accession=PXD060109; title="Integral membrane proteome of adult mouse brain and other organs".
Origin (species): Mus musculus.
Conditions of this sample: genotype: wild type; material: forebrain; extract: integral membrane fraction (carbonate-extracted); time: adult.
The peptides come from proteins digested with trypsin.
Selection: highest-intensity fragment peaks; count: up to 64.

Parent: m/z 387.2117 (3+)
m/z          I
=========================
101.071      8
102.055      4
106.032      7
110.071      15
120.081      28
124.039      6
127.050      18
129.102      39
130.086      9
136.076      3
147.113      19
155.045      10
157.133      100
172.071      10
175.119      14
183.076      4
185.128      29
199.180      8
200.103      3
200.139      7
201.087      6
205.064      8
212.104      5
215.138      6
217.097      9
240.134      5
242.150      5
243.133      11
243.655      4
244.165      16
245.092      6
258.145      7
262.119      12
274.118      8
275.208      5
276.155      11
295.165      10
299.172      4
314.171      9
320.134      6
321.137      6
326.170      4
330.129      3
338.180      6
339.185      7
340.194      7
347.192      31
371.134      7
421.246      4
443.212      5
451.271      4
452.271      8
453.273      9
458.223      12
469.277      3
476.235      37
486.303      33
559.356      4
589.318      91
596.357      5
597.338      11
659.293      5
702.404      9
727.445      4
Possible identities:
1. GNFNIQPNKK (firm, 99%)
Modifications: none
Chemical formula: C51H82N16O15
Calculated monoisotopic mass: 1158.6146 Da
Error: -1.1 ppm
Share of listed intensity explained: 24%
Backbone bonds with an ion: 6 of 9
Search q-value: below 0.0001
Protein: NADH-cytochrome b5 reductase 1 (Cyb5r1, Q9DB73)
Protein positions: 159-168
Taxon: Mus musculus
Neutral mass: 1158.613 Da
Residues whose order the peaks leave open: G1-N2, I5-Q6, P7-N8
Assignments:
129.102: y1-H2O
486.303: y4
120.081: imm(F)
147.113: y1
597.338: y5-NH3
172.071: b2
155.045: b2-NH3
130.086: y1-NH3
101.071: imm(Q)
275.208: y2
243.655: y4(2+)
727.445: y6
421.246: y7(2+)
299.172: y5-NH3(2+)
469.277: y4-NH3